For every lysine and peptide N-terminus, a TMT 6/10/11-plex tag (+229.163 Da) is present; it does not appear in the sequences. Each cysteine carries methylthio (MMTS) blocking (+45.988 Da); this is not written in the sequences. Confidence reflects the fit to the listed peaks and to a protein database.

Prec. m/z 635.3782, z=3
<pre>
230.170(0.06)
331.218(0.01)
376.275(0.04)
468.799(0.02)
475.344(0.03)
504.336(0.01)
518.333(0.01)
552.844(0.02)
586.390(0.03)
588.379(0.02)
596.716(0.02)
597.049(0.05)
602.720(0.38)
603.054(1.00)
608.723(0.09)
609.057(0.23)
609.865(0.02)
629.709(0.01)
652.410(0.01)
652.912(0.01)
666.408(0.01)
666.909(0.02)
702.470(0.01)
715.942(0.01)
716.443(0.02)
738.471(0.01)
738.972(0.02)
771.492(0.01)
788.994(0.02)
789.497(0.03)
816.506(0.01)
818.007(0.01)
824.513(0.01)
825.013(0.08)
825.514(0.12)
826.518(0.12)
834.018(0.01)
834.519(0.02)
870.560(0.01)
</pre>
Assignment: TTFKVS[Phospho]NLVK, probability 98%
Modified residues: phosphorylation on S6
Molecular formula: C76[13C]12H150N16[15N]3O24P
Monoisotopic mass: 1903.1152 Da
Bond coverage: 6 of 9
Precursor neutral mass: 1903.113 Da
Order taken from the database: T2-K4, N7-L8
Interpreted peaks:
376.275  y1
475.344  y2
702.470  y4
331.218  b1
468.799  b4++
518.333  b5++
771.492  y5-H3PO4
870.560  y6-H3PO4
738.471  y9-H3PO4++
552.844  b6-H3PO4++
609.865  b7-H3PO4++
666.408  b8-H3PO4++
715.942  b9-H3PO4++
602.720  precursor-H3PO4+++
629.709  precursor-NH3+++
230.170  intact tag
666.909  b8-H3PO4++ M+1
716.443  b9-H3PO4++ M+1
738.972  y9-H3PO4++ M+1

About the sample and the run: In terms of species, the sample is from Mus musculus. Experimental condition: strain: C57BL/6J; material: quadriceps muscle; extract: TiO2 phosphopeptide enrichment (acetyl-lysine flow-through); sex: female; mixed groups: young, aged, aged + Corylin, pooled reference. Digestion of the proteins employed trypsin. The mass spectrometer used for acquisition was Orbitrap Fusion Lumos.